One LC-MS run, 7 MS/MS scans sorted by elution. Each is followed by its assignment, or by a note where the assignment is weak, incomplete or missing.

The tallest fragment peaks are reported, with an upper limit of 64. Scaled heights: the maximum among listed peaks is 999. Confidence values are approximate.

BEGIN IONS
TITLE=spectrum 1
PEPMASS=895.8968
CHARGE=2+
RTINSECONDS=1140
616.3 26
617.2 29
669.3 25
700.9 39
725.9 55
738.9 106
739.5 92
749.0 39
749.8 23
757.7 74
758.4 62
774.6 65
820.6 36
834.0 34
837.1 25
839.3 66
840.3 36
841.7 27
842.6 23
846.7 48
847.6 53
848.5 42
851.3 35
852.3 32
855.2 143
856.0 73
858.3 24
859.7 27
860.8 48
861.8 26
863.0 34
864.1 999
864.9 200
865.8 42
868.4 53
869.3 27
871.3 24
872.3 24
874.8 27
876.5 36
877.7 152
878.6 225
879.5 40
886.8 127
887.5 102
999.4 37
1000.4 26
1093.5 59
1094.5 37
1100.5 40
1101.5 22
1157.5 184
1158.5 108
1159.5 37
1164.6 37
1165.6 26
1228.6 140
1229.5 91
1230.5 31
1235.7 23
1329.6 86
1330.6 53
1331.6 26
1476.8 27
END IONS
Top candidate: YLNATAGTC[Carbamidomethyl]EEM[Oxidation]MKR (tentative, 55%); alternatively YLNATAGTC[Carbamidomethyl]EEMM[Oxidation]KR (tentative, 40%)
What each peak is (best match): y9 = 1157.5 | y10 = 1228.6 | precursor-H2O 2+ = 886.8 | y9 M+1 = 1158.5 | y10 M+1 = 1229.5 | y11 = 1329.6 | y6 = 839.3 | y11 M+1 = 1330.6 | y8 = 1100.5 | y7 = 999.4 | y6 M+1 = 840.3 | b6-NH3 = 617.2 | y7 M+1 = 1000.4 | b6-H2O = 616.3 | y8 M+1 = 1101.5

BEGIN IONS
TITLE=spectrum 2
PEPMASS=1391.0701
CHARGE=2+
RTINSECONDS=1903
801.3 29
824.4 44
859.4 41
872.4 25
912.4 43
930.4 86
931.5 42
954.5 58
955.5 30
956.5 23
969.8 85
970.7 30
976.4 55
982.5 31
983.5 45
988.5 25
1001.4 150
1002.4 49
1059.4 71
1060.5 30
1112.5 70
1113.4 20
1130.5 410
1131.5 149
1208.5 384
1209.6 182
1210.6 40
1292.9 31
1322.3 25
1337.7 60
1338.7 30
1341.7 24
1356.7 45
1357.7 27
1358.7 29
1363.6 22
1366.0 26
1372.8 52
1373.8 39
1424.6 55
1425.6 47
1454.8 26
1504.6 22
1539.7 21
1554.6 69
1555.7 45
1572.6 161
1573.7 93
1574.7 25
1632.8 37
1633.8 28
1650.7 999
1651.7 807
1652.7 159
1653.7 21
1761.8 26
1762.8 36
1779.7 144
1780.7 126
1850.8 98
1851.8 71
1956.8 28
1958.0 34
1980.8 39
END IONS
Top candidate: AAAAEEEEEAEPESEPESASDASMADK with an M+1 precursor (good, 90%)
Modified residues: none | Share of listed intensity explained: 75%
What each peak is: y16 = 1650.7 | y16 M+1 = 1651.7 | b11 = 1130.5 | y12 = 1208.5 | b15 = 1572.6 | b10 = 1001.4 | b11 M+1 = 1131.5 | y17 = 1779.7 | y18 = 1850.8 | b15 M+1 = 1573.7 | b9 = 930.4 | y18 M+1 = 1851.8 | b11-H2O = 1112.5 | b15-H2O = 1554.6 | y13 = 1337.7 | y14 = 1424.6 | b10 M+1 = 1002.4 | b13 = 1356.7 | b10-H2O = 983.5 | b15-H2O M+1 = 1555.7 | y8 = 824.4 | b9-H2O = 912.4 | b9 M+1 = 931.5 | y16-H2O = 1632.8 | y17-NH3 = 1762.8 | b19 M+1 = 1958.0 | y10 = 982.5 | y13 M+1 = 1338.7 | b8 = 801.3 | b19 = 1956.8 | y16-H2O M+1 = 1633.8 | b13 M+1 = 1357.7 | y17-H2O = 1761.8

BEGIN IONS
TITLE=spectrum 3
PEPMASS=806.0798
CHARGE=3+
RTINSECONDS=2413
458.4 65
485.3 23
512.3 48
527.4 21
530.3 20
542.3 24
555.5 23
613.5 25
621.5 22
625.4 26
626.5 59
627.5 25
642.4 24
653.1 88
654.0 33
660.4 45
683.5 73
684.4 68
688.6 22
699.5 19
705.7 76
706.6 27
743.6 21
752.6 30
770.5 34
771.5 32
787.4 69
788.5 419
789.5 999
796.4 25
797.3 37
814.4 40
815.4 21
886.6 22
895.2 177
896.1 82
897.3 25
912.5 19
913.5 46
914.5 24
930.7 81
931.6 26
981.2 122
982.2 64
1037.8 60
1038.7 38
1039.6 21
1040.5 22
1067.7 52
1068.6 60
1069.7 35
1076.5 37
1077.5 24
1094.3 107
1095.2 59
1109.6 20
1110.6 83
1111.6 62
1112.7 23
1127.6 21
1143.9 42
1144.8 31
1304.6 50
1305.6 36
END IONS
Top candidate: KVIITAPSNDAPMYVMGVNHEK with an M+2 precursor (firm, 98%)
Modified residues: none | Share of listed intensity explained: 29%
What each peak is: b17 2+ or y16 2+ = 895.2 | y18 2+ = 981.2 | y20 2+ = 1094.3 | y11 2+ = 653.1 | b11 = 1110.6 | y17 2+ = 930.7 | y6 = 683.5 | b11 M+1 = 1111.6 | b6 = 626.5 | y11 = 1304.6 | y8 = 913.5 | y7 = 814.4 | y9 = 1076.5 | y11 M+1 = 1305.6 | b6 M+1 = 627.5 | y8 M+1 = 914.5 | y9 M+1 = 1077.5 | b5 = 555.5 | y7 M+1 = 815.4 | y4 = 527.4

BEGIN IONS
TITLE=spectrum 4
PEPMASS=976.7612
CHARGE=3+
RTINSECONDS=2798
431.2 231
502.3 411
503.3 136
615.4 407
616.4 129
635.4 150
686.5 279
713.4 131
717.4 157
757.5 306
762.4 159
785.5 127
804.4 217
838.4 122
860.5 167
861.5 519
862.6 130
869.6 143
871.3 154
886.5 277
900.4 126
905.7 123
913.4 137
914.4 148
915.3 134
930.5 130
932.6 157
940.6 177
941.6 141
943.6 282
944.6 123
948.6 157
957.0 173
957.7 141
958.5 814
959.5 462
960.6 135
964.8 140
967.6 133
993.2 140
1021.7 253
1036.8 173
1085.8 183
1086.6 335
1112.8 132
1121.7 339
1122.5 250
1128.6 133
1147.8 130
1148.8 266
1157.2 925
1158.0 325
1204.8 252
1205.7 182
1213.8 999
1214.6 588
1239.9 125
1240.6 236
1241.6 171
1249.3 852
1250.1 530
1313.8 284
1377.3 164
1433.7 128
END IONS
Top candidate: HM[Oxidation]QQQQADGEAGEEEDELEAALAQQR with an M+1 precursor (good, 90%)
Modified residues: oxidation on M2 | Share of listed intensity explained: 37%
What each peak is: b22 2+ = 1213.8 | b21 2+ = 1157.2 | b23 2+ = 1249.3 | y4 = 502.3 | y5 = 615.4 | b20 2+ = 1121.7 | y7 = 757.5 | y6 = 686.5 | y8 = 886.5 | b18 2+ or y19-H2O 2+ = 1021.7 | y3 = 431.2 | b25 2+ = 1377.3 | y4 M+1 = 503.3 | y10 = 1128.6 | y5 M+1 = 616.4 | b16 2+ = 900.4

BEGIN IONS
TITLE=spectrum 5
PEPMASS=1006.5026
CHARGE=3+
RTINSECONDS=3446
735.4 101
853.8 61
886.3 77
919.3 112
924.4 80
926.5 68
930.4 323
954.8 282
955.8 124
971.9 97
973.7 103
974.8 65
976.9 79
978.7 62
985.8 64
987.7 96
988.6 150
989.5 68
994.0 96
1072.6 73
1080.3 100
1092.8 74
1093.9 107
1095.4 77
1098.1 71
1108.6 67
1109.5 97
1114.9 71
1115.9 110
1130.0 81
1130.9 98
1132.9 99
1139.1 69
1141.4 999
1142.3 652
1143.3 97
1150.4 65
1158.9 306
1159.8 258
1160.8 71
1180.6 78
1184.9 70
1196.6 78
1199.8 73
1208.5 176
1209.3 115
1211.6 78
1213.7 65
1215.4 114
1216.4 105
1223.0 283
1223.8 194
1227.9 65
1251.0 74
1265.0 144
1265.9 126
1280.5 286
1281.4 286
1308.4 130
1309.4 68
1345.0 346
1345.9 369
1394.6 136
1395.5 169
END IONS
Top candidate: DIVEDYPYIAMDTEFPGVVAKPIGTFK with an M+2 precursor (fair, 70%)
What each peak is: y21 2+ = 1141.4 | y24 2+ = 1345.0 | y23 2+ = 1280.5 | y22 2+ = 1223.0 | y18 2+ = 954.8 | y25 2+ = 1394.6 | y17 2+ = 919.3 | b6 = 735.4 | y20 2+ = 1092.8 | b9 = 1108.6 | y12 = 1213.7

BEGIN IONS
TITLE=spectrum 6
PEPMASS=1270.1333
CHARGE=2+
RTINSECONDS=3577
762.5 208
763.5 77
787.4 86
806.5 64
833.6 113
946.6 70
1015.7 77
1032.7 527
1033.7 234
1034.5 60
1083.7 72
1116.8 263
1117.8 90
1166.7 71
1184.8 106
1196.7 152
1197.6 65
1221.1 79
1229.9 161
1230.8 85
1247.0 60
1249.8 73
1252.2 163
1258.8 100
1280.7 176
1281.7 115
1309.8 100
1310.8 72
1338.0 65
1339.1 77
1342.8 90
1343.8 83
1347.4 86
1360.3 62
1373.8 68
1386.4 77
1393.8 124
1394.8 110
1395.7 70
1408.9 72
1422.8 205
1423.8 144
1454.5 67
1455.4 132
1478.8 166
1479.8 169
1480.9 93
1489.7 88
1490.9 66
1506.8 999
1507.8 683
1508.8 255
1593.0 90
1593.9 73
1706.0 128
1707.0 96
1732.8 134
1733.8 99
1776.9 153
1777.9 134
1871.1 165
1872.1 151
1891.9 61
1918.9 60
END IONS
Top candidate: RVFIMDNC[Carbamidomethyl]EDLIPEWLNFVK with an M+1 precursor (good, 90%)
Modified residues: carbamidomethylation on C8 | Share of listed intensity explained: 53%
What each peak is: b12 = 1506.8 | b12 M+1 = 1507.8 | y8 = 1032.7 | y8 M+1 = 1033.7 | b6 = 762.5 | b10 = 1280.7 | a12 = 1478.8 | y14 = 1776.9 | b19 2+ = 1196.7 | y14 M+1 = 1777.9 | b14 = 1732.8 | b11 = 1393.8 | b10 M+1 = 1281.7 | b11 M+1 = 1394.8 | y10 = 1258.8 | b14 M+1 = 1733.8 | b12-NH3 = 1489.7 | y8-NH3 = 1015.7 | b6 M+1 = 763.5 | y15 2+ = 946.6 | y11 = 1373.8 | b12-NH3 M+1 = 1490.9 | y6 = 806.5 | y15 = 1891.9 | b15 = 1918.9

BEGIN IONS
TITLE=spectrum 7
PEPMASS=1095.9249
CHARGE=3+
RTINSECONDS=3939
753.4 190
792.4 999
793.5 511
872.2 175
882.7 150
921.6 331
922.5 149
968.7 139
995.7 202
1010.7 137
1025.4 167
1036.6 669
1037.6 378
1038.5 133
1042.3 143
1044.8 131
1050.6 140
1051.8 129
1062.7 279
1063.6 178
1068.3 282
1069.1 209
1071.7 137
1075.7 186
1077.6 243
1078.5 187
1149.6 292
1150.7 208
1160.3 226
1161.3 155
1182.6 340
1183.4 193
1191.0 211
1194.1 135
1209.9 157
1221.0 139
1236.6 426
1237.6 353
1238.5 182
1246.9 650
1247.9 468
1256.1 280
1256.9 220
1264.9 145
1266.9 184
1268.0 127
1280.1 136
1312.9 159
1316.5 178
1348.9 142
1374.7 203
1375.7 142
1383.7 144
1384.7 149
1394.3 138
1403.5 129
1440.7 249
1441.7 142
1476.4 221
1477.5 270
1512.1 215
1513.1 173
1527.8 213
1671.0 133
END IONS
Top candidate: TVKDLVLLLFETALLSSGFSLDEPNTFASR with an M+2 precursor (good, 90%)
Modified residues: none | Share of listed intensity explained: 49%
What each peak is: y7 = 792.4 | y9 = 1036.6 | b23 2+ = 1246.9 | y7 M+1 = 793.5 | y11 = 1236.6 | y9 M+1 = 1037.6 | y11 M+1 = 1237.6 | b22 2+ = 1182.6 | y8 = 921.6 | y10 = 1149.6 | b20 2+ = 1068.3 | y13 = 1440.7 | b27 2+ = 1476.4 | b28 2+ = 1512.1 | y14 = 1527.8 | y10 M+1 = 1150.7 | b9 = 995.7 | b8 = 882.7 | y12 M+1 = 1384.7 | y12 = 1383.7 | y13 M+1 = 1441.7 | y20 2+ = 1071.7

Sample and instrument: Derived from Chlamydomonas reinhardtii. Co-fractionation mass spectrometry (CF-MS) of Chlamydomonas reinhardtii native protein extracts, used to find conserved plant protein complexes. Whole-organism extract of strain UTEX 90 was separated by size exclusion and by ion exchange chromatography. An attempted nuclear extract of the cell-wall-less strain UTEX 2337 was separated by size exclusion. Each fraction was analysed by LC-MS/MS. Recorded for this sample: run type: fraction series; material: whole cells; fraction: 50. Proteins were digested with trypsin. Fragmented by CID. The fragment scans are low resolution (about ±0.5 m/z).